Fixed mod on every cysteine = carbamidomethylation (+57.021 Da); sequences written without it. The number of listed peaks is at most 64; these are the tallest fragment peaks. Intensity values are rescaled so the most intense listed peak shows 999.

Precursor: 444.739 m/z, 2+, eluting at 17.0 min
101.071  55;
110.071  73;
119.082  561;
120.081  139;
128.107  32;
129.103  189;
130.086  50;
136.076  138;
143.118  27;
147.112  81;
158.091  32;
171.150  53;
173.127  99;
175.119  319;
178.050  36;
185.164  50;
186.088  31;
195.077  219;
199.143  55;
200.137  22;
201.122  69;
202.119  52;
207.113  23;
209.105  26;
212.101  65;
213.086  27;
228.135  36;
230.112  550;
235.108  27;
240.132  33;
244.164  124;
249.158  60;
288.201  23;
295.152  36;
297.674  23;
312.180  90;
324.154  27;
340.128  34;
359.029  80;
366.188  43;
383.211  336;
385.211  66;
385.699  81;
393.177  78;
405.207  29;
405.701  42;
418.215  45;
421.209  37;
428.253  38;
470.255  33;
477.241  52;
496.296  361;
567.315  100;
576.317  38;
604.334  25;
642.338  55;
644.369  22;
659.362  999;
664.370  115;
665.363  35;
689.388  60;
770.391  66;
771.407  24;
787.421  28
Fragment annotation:
101.071  imm Q
110.071  imm H
136.076  imm Y
158.091  y(1)-NH3
175.119  y(1)
202.119  a(2)
209.105  internal-AH
212.101  b(2)-H2O
213.086  b(2)-NH3
230.112  b(2)
295.152  y(2)-NH3
312.180  y(2)
366.188  y(3)-NH3
383.211  y(3)
385.699  y(6)-NH3++
393.177  b(3)
496.296  y(4)
642.338  y(5)-NH3
659.362  y(5)
770.391  y(6)-NH3
787.421  y(6)
Proposed peptides:
#1 TQYIAHR [very strong, 99%]
Elemental formula: C39H61N13O11 | Calculated mass: 887.4613 Da | Share of listed intensity explained: 54% | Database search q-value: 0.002 | Measured neutral mass: 887.463 Da | Cleavage: one end was not made by the enzyme | Residues the ladder does not order: none

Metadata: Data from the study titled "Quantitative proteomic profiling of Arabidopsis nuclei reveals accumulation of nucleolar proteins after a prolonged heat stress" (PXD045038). The biological source of the sample is Arabidopsis thaliana. Experimental condition: strain: Col-0; material: seedling nuclei; time: 15-day-old seedlings; medium: MS medium with 1% sucrose; extract: nuclear protein extract. Protein digestion was performed with trypsin. Instrument | Q Exactive Plus.